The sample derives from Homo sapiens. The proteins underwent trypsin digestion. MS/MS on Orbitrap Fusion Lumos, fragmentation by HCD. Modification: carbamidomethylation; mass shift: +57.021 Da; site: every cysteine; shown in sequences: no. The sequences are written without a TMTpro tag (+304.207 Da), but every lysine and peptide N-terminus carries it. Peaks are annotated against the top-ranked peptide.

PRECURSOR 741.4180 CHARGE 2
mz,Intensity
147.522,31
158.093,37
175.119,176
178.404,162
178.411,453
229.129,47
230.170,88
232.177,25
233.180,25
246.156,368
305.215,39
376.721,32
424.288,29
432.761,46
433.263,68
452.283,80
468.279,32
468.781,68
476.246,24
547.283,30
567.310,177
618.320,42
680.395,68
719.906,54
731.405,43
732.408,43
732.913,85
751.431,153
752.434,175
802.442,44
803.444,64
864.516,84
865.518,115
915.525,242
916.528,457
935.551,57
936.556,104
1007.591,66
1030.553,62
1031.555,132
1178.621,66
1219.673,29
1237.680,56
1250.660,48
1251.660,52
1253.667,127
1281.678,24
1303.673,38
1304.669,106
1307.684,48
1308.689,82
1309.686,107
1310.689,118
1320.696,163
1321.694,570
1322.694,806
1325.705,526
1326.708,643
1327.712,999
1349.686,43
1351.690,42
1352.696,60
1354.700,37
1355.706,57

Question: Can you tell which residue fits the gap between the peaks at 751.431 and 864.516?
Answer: The gap is 113.085, which matches leucine or isoleucine (L/I), residue mass 113.084.

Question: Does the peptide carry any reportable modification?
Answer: No, nothing to report.

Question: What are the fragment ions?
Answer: y1 (175.119), y2 (246.156), y4 (476.246), y5 (547.283), y6 (618.320), y7 (731.405), y8 (802.442), y9 (915.525), y10 (1030.553), b1 (452.283), b2 (567.310), b3 (680.395), b4 (751.431), b5 (864.516), b6 (935.551), y1-NH3 (158.093), y2-NH3 (229.129), a1 (424.288), prec-H2O^2 (732.408), cleaved tag (305.215)

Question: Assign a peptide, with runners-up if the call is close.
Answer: {"FDLALAATEAR": 0.99}

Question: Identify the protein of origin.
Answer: RNA polymerase-associated protein CTR9 homolog (CTR9, Q6PD62), residues 805 to 815.

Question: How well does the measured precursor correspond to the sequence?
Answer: Theoretical m/z = 741.4178, thus error = +0.3 ppm.

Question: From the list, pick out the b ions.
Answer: b1, b2, b3, b4, b5 and b6.

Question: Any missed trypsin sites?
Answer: Missed sites: 0.